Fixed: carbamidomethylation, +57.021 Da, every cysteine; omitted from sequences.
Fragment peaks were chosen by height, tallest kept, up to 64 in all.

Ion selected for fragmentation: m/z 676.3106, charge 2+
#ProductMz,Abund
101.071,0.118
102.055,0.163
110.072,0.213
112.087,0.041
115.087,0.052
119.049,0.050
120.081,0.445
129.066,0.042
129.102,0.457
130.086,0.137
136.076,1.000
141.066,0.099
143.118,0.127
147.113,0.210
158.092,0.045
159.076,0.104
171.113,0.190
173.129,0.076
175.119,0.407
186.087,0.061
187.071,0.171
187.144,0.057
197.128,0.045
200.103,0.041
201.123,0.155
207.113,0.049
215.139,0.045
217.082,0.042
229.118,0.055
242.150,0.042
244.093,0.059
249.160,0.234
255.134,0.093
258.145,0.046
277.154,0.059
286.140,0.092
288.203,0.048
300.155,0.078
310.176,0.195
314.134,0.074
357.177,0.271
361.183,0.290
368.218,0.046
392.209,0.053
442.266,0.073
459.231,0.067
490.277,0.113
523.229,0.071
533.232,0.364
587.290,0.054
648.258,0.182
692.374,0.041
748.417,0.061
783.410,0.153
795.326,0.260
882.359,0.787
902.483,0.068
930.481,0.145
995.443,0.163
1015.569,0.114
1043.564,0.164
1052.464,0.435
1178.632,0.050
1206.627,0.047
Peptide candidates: unknown
Measured neutral mass: 1350.607 Da

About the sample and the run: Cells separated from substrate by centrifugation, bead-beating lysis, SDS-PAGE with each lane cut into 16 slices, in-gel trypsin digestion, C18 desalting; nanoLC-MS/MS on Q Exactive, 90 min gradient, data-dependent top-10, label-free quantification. Sample details: organism: SEM1b microbial consortium (Ruminiclostridium thermocellum, Coprothermobacter proteolyticus, Methanothermobacter thermautotrophicus and others); material: cells from culture; medium: spruce cellulose medium; time: 23 h. Protein digestion was performed with trypsin. Acquisition: HCD on Q Exactive.